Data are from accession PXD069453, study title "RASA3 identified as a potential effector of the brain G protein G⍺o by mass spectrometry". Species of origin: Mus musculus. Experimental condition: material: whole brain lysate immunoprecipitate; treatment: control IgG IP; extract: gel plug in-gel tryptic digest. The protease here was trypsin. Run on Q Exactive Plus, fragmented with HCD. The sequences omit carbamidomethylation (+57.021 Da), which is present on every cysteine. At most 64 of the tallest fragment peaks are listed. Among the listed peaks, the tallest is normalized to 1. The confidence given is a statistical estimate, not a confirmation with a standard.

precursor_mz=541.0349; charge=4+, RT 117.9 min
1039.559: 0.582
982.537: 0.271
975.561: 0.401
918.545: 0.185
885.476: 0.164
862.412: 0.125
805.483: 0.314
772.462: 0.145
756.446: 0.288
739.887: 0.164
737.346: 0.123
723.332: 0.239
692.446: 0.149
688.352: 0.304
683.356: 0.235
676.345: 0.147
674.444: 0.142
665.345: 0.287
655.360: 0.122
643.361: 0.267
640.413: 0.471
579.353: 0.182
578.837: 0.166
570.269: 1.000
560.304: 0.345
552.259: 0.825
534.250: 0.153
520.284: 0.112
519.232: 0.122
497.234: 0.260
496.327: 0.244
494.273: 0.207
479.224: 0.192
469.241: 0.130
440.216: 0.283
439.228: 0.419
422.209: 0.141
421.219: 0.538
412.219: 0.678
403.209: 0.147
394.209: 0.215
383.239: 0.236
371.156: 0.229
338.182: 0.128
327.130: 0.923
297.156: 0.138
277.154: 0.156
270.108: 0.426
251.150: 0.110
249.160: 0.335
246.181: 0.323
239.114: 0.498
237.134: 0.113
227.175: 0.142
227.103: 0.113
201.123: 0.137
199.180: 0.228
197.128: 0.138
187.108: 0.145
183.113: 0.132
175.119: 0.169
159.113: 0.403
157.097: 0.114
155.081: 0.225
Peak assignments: 246.181 is y2+, 383.239 is y3+, 496.327 is y4+, 643.361 is y5+, 756.446 is y6+, 982.537 is y8+, 1039.559 is y9+, 520.284 is y9++, 739.887 is y14++, 239.114 is b2+, 338.182 is b3+, 439.228 is b4+, 570.269 is b5+, 683.356 is b6+, 692.446 is y6-CH4SO+, 918.545 is y8-CH4SO+, 975.561 is y9-CH4SO+, 421.219 is b4-H2O+, 552.259 is b5-H2O+, 665.345 is b6-H2O+, 655.360 is a6+, 270.108 is internal PGD, 327.130 is internal PGDG, 440.216 is internal PGDGI, 497.234 is internal PGDGIG
ID: HTVTMIPGDGIGPELM(+15.99)LHVK, 0.99
Modifications: oxidation on M16; Formula: C95H157N25O28S2; Bonds covered: 12 of 19; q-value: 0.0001; Taxon: Mus musculus; Observed mass: 2160.110 Da; Order not fixed by the main ion series: H1-T2, P7-I11, P13-E14, V19-K20